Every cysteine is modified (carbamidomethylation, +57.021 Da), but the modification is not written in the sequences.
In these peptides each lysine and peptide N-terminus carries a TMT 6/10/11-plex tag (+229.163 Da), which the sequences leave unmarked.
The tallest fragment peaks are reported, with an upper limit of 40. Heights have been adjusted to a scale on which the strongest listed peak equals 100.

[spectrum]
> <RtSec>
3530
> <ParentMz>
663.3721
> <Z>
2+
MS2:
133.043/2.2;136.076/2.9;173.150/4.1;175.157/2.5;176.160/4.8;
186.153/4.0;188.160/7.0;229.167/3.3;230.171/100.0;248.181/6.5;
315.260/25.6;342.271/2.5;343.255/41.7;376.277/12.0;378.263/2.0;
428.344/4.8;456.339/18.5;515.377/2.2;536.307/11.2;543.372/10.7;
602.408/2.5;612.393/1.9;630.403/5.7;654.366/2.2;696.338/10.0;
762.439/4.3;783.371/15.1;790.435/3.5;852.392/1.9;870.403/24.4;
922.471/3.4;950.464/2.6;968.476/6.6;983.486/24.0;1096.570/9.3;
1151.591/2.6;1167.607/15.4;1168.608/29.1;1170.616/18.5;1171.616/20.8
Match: LLSSCCK (prob. 80%) / ILSSCCK (prob. 15%)
Mass alone cannot separate the I and L versions.
Neutral mass: 1324.730 Da
Peak annotations under the best match:
y1+	376.28
y2+	536.31
y3+	696.34
y4+	783.37
y5+	870.40
y6+	983.49
b1+	343.26
b2+	456.34
b3+	543.37
b4+	630.40
b5+	790.44
b6+	950.46
y5-H2O+	852.39
b4-H2O+	612.39
a1+	315.26
a2+	428.34
a3+	515.38
a4+	602.41
a5+	762.44
a6+	922.47
parent-H2O++	654.37
C(cam) immonium	133.04
whole tag	230.17

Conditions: Species of origin: Mus musculus. Protease for the digest: trypsin. Acquired on Orbitrap Fusion Lumos.